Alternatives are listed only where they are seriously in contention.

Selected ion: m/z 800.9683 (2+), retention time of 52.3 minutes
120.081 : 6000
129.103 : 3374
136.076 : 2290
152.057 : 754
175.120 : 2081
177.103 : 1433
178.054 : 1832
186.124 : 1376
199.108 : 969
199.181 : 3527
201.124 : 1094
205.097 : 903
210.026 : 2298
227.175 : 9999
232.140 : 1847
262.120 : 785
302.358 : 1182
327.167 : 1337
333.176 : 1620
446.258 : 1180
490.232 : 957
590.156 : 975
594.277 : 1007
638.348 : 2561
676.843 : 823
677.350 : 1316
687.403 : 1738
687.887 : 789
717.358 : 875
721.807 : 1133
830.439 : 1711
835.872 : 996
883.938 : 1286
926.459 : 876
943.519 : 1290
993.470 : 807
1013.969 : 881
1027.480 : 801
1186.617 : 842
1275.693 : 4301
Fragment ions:
ion	m/z
y3	333.176
y4	446.258
y7	687.403
y12	1275.693
y12++	638.348
y13++	687.887
b2	227.175
a2	199.181
internal-PTQ	327.167
internal-PTQY	490.232
imm. Y	136.076
Best candidate: LLVPTQYVGAIIGKE (prob. 0.85)
Elemental formula: C75H125N17O21
Theoretical neutral mass: 1599.9236 Da
Intensity explained: 42%
Cleavages seen: 5 of 14
Protein's organism: Homo sapiens
Termini: one end was not made by the enzyme
Order taken from the database: P4-V8, G9-I11, G13-E15

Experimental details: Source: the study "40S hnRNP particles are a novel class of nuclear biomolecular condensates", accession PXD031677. Sample: Homo sapiens. The study purifies native 40S hnRNP particles from human cells and defines their protein composition by label-free quantitative mass spectrometry. It also analyses the hnRNP C-3xFLAG interactome by immunoprecipitation with and without RNase A treatment. The enzyme used for digestion was trypsin.